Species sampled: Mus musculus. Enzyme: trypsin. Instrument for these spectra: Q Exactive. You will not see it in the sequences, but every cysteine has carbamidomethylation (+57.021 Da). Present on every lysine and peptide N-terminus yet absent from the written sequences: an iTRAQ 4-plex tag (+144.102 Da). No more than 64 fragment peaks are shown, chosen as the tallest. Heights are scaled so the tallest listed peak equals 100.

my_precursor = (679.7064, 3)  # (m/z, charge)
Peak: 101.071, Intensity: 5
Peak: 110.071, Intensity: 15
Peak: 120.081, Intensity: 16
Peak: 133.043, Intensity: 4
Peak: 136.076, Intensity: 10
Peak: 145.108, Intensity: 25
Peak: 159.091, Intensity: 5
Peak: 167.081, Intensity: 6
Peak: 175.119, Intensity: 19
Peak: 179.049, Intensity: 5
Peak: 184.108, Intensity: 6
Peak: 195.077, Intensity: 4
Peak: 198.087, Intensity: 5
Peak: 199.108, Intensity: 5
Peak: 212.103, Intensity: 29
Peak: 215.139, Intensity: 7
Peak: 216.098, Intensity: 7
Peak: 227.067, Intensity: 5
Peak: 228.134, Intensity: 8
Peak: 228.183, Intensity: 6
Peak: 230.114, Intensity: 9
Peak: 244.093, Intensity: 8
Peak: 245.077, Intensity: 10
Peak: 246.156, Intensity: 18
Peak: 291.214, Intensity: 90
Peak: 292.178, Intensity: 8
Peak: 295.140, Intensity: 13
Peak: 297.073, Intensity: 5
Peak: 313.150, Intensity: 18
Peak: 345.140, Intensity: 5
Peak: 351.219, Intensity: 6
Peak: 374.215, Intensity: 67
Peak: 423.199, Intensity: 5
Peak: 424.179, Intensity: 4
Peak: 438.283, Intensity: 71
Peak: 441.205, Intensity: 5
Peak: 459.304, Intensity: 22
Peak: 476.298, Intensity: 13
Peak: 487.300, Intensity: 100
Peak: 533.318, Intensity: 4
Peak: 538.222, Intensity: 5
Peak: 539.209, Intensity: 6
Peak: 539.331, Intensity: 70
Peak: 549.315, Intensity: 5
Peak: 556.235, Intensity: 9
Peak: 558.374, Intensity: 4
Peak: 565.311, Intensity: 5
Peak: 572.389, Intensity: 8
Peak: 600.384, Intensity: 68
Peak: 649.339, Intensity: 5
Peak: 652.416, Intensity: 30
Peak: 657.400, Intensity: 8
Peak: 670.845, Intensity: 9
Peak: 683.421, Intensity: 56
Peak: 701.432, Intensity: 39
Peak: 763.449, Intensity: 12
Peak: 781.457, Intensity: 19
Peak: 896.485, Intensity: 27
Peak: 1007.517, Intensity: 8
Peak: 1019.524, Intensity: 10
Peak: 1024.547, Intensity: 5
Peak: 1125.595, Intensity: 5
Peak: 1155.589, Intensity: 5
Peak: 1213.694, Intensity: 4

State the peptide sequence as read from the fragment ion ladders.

Precursor record: m/z 679.7064 | charge 3+ | neutral mass 2036.097 Da.

y series (read from the C-terminus; start 19.018, water plus a proton):
y1 291.214: +272.196 = K(+144.10)
y2 438.283: +147.069 = F
y3 539.331: +101.048 = T
y4 652.416: +113.085 = L/I
y5 781.457: +129.041 = E
y6 896.485: +115.028 = D
y7 1024.547: +128.062 = Q
y8 1125.595: +101.048 = T
The last y ion falls 911.51 short of MH+, which corresponds to an unresolved gap

b fragments, read from the N-terminus, starting with one proton (1.007):
b1 246.156: +245.149 = T with the terminal +144.10
b2 374.215: +128.059 = Q
b3 487.300: +113.085 = L/I
b4 600.384: +113.084 = L/I
b5 701.432: +101.048 = T

Joining the ladders at b 701.432 and y 1125.595: 211.08 = a gap (could be N + P, in either order)

These steps get as far as TQLLT(211.08 Da)TQDELTFK, leaving the gaps open. Leu and Ile weigh the same, so both are written L.

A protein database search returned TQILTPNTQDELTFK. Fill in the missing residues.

Gap 211.08 -> PN (211.096)
The whole peptide comes to 2036.103 Da, against 2036.097 measured.

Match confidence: 99%
Labelled peaks: 101.071 [Q immonium], 120.081 [F immonium], 145.108 [whole tag], 184.108 [int PN-CO], 198.087 [int NT-H2O], 199.108 [int TP], 212.103 [int PN], 215.139 [int LT], 216.098 [int NT], 227.067 [int DE-H2O], 230.114 [int TQ], 244.093 [int QD], 245.077 [int DE], 246.156 [b1], 291.214 [y1], 295.140 [int TPN-H2O], 313.150 [int TPN], 345.140 [int TQD], 374.215 [b2], 438.283 [y2], 459.304 [a3], 487.300 [b3], 539.331 [y3], 556.235 [int PNTQD], 572.389 [a4], 600.384 [b4], 652.416 [y4], 683.421 [b5-H2O], 701.432 [b5], 763.449 [y5-H2O], 781.457 [y5], 896.485 [y6], 1007.517 [y7-NH3], 1024.547 [y7], 1125.595 [y8]